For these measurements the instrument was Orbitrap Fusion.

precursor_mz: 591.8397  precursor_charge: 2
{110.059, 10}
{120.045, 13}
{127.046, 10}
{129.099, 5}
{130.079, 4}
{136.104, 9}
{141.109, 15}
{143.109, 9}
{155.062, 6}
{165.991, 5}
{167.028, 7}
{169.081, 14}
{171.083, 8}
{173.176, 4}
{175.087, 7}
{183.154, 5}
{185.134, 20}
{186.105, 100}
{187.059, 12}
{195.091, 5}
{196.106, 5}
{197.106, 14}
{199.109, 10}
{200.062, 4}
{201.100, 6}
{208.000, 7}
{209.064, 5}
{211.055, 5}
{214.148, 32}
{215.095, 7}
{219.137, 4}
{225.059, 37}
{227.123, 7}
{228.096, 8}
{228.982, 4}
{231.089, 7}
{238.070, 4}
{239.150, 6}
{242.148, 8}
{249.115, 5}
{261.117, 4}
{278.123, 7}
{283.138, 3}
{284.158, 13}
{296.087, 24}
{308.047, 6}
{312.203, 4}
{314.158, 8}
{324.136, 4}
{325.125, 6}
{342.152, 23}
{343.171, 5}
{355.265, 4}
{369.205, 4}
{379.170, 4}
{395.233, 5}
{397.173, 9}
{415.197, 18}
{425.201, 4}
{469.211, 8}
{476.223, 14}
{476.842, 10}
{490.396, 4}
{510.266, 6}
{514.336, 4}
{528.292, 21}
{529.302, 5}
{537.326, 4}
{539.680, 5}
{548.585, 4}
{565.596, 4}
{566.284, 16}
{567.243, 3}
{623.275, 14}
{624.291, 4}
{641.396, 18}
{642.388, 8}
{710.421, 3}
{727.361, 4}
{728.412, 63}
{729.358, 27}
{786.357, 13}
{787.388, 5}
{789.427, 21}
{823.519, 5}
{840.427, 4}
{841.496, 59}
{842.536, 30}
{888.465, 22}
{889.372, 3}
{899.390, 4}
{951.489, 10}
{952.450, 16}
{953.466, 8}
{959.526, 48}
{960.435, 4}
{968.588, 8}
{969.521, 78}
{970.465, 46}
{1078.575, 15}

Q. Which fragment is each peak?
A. 185.134 is y1, 196.106 is b2-H2O, 312.203 is y5-H2O^2+, 314.158 is y2, 528.292 is y4, 529.302 is y4 13C, 641.396 is y5, 710.421 is y6-H2O, 728.412 is y6, 823.519 is y7-H2O, 841.496 is y7, 969.521 is y8

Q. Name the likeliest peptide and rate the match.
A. NVQLSLLTER[Label:13C(6)15N(4)] (0.99)

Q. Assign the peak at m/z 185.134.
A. m/z 185.134 is labelled y1, which refers to the last residue (R), charge 1+.

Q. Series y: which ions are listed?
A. y1, y2, y4, y5, y6, y7 and y8.

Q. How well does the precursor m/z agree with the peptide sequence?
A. The expected m/z is 591.8395, making the error +0.4 ppm.

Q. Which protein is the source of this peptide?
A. Double-strand break repair protein MRE11 (MRE11, P49959), residues 443 to 452.